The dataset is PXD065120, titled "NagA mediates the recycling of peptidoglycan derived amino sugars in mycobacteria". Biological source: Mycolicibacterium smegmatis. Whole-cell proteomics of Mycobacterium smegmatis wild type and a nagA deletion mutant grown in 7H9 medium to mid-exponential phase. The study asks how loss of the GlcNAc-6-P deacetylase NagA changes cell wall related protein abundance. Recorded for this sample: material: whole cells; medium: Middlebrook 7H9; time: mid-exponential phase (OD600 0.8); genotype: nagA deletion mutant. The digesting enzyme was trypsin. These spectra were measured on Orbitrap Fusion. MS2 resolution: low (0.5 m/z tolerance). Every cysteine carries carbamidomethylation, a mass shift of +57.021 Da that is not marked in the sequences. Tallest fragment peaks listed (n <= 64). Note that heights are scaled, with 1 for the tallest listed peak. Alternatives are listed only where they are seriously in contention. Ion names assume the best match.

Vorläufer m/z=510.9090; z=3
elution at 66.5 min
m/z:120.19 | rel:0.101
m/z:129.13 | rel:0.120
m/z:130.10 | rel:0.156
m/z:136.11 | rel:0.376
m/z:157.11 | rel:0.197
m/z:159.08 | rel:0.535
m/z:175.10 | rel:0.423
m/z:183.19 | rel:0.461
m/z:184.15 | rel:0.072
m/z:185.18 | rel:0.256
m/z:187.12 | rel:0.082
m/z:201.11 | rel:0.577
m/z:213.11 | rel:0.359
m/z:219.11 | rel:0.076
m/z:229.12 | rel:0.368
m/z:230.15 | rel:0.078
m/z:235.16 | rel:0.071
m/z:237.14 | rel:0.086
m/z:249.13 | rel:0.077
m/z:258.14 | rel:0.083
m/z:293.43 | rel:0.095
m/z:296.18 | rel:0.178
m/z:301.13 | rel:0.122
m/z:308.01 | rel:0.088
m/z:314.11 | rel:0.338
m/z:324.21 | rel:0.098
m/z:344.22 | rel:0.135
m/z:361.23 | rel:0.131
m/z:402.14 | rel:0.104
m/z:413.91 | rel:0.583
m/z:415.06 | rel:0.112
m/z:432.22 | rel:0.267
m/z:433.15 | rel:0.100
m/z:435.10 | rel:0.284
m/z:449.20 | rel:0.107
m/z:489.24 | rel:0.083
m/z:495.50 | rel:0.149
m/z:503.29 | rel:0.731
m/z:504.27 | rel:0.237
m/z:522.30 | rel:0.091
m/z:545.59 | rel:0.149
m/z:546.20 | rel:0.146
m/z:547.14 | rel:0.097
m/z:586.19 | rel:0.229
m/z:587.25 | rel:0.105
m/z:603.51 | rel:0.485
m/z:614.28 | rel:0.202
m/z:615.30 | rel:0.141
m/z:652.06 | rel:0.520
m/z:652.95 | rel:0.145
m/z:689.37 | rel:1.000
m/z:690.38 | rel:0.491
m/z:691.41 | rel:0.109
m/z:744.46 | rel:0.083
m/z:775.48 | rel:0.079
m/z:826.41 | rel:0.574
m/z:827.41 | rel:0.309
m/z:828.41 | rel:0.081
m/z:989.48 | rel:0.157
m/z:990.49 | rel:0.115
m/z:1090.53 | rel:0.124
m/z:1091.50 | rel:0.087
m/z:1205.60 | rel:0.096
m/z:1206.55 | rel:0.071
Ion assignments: 175.10 (y1 +R); 361.23 (y2 +W); 432.22 (y3 +A); 503.29 (y4 +A); 689.37 (y5 +W); 826.41 (y6 +H); 413.91 (y6++); 989.48 (y7 +Y); 495.50 (y7++); 1090.53 (y8 +T); 546.20 (y8++); 1205.60 (y9 +D); 603.51 (y9++); 652.06 (y10++ +P); 435.10 (y10+++); 229.12 (b2 +LD); 586.19 (b10++); 157.11 (y1-H2O); 201.11 (a2); 344.22 (y2-NH3 or b6-H2O++); 136.11 (Imm-Y); 159.08 (Imm-W); 433.15 (y3 isotope); 504.27 (y4 isotope); 690.38 (y5 isotope); 827.41 (y6 isotope); 990.49 (y7 isotope); 1091.50 (y8 isotope); 1206.55 (y9 isotope)
ID: LDPDTYHWAAWR - near certain
Mods: none
Calculated mass: 1529.7052 Da
Precursor mass error: +0.0 ppm
Explained intensity: 67%
Organism: Mycolicibacterium smegmatis
Measured neutral mass: 1529.705 Da
Order taken from the database: L1-D2